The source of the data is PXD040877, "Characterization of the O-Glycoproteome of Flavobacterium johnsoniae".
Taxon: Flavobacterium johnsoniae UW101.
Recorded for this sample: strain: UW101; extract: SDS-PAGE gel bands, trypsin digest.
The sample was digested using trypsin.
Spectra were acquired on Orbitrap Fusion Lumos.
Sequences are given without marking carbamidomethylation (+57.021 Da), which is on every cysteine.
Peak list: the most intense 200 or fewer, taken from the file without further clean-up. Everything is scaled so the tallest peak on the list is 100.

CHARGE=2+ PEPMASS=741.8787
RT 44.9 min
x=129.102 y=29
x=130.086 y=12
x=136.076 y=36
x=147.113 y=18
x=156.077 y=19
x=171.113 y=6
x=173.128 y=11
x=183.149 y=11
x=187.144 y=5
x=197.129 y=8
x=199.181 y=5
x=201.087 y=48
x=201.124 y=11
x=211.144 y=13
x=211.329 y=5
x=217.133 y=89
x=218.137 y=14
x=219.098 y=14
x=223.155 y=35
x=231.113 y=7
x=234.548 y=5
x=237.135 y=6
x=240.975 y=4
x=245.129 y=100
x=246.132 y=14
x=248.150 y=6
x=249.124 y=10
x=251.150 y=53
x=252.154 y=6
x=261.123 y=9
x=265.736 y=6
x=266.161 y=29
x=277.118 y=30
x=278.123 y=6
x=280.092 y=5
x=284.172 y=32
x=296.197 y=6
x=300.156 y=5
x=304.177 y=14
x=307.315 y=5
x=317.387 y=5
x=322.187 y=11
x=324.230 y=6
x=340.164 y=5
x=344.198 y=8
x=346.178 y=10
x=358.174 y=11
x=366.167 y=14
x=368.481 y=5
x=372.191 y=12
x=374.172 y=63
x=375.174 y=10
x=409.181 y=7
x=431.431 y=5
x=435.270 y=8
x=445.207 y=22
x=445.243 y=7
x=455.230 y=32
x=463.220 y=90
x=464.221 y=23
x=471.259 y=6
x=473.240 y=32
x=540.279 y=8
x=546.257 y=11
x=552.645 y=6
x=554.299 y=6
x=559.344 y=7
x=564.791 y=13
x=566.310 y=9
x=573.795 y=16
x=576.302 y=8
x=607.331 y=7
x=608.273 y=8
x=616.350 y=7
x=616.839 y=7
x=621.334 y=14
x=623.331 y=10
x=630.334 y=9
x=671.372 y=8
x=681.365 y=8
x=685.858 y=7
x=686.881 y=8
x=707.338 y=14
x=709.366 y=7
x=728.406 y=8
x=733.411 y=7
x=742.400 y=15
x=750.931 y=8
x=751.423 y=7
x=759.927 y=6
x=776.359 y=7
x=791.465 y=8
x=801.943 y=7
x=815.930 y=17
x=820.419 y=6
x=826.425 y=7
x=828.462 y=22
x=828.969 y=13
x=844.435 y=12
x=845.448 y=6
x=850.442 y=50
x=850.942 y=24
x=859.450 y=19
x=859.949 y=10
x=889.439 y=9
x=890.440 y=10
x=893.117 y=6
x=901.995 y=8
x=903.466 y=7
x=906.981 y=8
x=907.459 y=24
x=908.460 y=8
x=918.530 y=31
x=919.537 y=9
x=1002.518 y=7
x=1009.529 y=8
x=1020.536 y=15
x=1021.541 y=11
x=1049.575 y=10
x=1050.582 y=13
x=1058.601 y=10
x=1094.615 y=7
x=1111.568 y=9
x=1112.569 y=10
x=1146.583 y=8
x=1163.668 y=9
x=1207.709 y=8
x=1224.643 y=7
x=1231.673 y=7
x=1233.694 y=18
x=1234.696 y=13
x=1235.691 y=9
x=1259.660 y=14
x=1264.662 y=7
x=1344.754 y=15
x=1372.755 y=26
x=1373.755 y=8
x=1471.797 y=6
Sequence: DNKSYVSIIPFEA [0.99]
Theoretical neutral mass: 1481.7402 Da
Precursor error: +1.8 ppm
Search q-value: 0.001
From protein: Large ribosomal subunit protein bL27 (rpmA, A5FJP6)
Protein's organism: Flavobacterium johnsoniae
Peak labels:
463.220 → y(4)
374.172 → int. PFE
201.087 → y(2)-18
136.076 → imm. Y
907.459 → b(8)
464.221 → y(4) M+1
445.207 → b(4)
1020.536 → b(9)
707.338 → b(6)
366.167 → y(3)
219.098 → y(2)
358.174 → b(3)
1021.541 → b(9) M+1
375.174 → int. PFE M+1
890.440 → b(8)-17
889.439 → b(8)-18
908.460 → b(8) M+1
576.302 → y(5)
608.273 → b(5)
671.372 → y(6)-18
1002.518 → b(9)-18
776.359 → b(7)-18
1264.662 → b(11)
324.230 → int. IIP
340.164 → b(3)-18